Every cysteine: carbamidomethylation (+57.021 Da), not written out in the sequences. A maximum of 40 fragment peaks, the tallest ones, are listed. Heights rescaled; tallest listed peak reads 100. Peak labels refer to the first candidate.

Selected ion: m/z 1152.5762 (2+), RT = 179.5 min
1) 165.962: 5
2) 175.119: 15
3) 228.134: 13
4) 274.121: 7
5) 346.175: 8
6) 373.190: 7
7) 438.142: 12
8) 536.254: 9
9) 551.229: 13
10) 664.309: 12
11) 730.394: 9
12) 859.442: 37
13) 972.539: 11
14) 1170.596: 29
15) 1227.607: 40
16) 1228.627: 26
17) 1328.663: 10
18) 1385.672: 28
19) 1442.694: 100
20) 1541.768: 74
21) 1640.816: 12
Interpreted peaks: 175.119: y1 +R, 730.394: y7, 859.442: y8 +E, 1170.596: y11 +PVD, 1227.607: y12 +G, 1328.663: y13 +T, 1385.672: y14 +G, 1442.694: y15 +G, 1541.768: y16 +V, 1640.816: y17 +V, 228.134: b2 +IN, 551.229: b4 +YC, 664.309: b5 +L, 373.190: b3-H2O, 274.121: CL internal, 438.142: NYC internal, 536.254: YCLV internal
Putative IDs:
- INYCLVVGGTGPVDEWGIAGAR (prob. 99%)
Error: +0.4 ppm
Matched intensity: 89%
Bond coverage: 12 of 21
Termini: one end was not made by the enzyme
Order taken from the database: I1-N2, Y3-C4, P12-D14, W16-A21

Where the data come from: The sample: organism: Trichodesmium; material: colonies of mixed morphology; setting: open ocean surface, subtropical Atlantic; extract: SDS protein extract, tryptic digest. The protease used was trypsin. The measurements were made on Q Exactive HF.